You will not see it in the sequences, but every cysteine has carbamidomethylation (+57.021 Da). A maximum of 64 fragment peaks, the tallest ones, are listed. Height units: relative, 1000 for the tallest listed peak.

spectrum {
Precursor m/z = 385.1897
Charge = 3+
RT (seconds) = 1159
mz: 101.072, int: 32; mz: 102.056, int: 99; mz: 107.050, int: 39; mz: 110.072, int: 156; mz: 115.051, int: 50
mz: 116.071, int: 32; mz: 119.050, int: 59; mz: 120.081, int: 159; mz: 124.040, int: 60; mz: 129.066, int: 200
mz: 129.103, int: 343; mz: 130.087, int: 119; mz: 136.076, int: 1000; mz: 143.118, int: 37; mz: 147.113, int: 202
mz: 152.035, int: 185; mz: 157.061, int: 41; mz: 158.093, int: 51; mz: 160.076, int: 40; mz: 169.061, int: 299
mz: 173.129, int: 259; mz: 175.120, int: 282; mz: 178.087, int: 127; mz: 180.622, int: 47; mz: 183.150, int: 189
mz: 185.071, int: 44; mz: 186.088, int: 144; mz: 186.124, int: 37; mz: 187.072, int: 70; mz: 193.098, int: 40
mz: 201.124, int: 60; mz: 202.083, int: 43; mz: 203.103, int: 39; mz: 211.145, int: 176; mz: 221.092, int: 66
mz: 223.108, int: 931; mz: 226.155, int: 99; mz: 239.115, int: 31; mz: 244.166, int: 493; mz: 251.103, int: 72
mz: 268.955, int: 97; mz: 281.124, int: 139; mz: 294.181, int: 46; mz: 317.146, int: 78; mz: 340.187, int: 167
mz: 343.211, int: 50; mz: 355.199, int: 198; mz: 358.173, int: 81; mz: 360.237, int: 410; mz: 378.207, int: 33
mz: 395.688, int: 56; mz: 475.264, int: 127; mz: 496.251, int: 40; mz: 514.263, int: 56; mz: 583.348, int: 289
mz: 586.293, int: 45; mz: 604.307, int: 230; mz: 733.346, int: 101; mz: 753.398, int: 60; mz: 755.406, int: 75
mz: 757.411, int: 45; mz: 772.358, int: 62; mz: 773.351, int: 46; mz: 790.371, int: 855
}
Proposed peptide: ISYGEEN(deam)GKR
Assignment confidence: almost certain, 99%
Modifications: deamidation on N7 | Calculated monoisotopic mass: 1152.5411 Da | Error: +5.3 ppm | Share of listed intensity explained: 39% | Backbone bonds with an ion: 7 of 9 | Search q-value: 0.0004 | Protein match: Nucleotidyl transferase domain-containing protein (HMPREF9195_01966, A0AA87TEI5) | Neutral mass: 1152.547 Da | Order not fixed by the main ion series: I1-S2, G8-K9
Fragment ions: [(102.056, "imm(E)"), (136.076, "imm(Y)"), (158.093, "y1-NH3"), (173.129, "a2"), (175.120, "y1"), (180.622, "y3++"), (201.124, "b2"), (343.211, "y3-NH3"), (358.173, "y6-H2O++"), (360.237, "y3"), (395.688, "y7++"), (475.264, "y4"), (586.293, "y5-H2O"), (604.307, "y5"), (733.346, "y6"), (772.358, "y7-H2O"), (773.351, "y7-NH3"), (790.371, "y7")]

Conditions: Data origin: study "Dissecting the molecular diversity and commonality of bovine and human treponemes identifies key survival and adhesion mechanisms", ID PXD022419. Sample conditions: organism: Treponema sp. T19; material: cell pellet. Enzyme: trypsin. The mass spectrometer was Q Exactive.